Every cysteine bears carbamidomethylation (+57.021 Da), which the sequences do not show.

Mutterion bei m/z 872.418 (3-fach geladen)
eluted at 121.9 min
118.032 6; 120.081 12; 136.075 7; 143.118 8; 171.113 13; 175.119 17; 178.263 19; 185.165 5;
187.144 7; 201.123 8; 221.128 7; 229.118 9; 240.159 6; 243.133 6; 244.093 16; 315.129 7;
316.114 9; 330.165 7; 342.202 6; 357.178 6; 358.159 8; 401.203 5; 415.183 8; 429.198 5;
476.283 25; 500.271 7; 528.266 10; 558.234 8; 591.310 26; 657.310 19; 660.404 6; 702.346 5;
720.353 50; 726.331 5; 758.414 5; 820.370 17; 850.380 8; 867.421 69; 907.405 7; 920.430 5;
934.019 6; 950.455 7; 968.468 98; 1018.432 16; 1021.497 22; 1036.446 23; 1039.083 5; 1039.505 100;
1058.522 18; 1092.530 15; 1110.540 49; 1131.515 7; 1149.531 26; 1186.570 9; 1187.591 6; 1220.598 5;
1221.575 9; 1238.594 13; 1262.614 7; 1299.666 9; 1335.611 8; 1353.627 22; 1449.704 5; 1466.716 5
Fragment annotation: 1039.505 = y9, 968.468 = y8, 867.421 = y7, 720.353 = y6, 1110.540 = y10, 1149.531 = b10, 591.310 = y5, 476.283 = y4, 1036.446 = b9, 1353.627 = y12, 1021.497 = y9-H2O, 657.310 = b6, 820.370 = b7, 175.119 = y1, 244.093 = int. DQ, 1018.432 = b9-H2O, 1092.530 = y10-H2O, 171.113 = b2, 1238.594 = y11, 120.081 = imm F, 528.266 = b5, 1221.575 = y11-NH3, 316.114 = int. AED, 229.118 = int. DL, 358.159 = int. EDL, 1335.611 = y12-H2O, 143.118 = a2, 201.123 = int. DL-CO, 415.183 = b4, 330.165 = int. SEL, 315.129 = int. DQA, 1131.515 = b10-H2O, 136.075 = imm Y, 950.455 = y8-H2O, 500.271 = a5, 1262.614 = b11, 907.405 = b8, 357.178 = int. LDQ, 342.202 = int. LLD, 243.133 = int. LE, 1466.716 = y13, 702.346 = y6-H2O, 429.198 = int. AEDL, 1220.598 = y11-H2O
Best match: VAEDLEYSELLDQAATFEDSTLR
Estimated probability: 0.99
Next best: none
Theoretical neutral mass: 2614.2286 Da | Intensity explained: 84% | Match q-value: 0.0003 | From protein: Oxysterol-binding protein homolog 2 (OSH2, Q12451) | Location: 929-951

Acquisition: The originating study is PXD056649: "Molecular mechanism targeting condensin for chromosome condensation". Organism of origin: Saccharomyces cerevisiae. The digest was prepared with trypsin. Acquisition instrument: Orbitrap Fusion Lumos.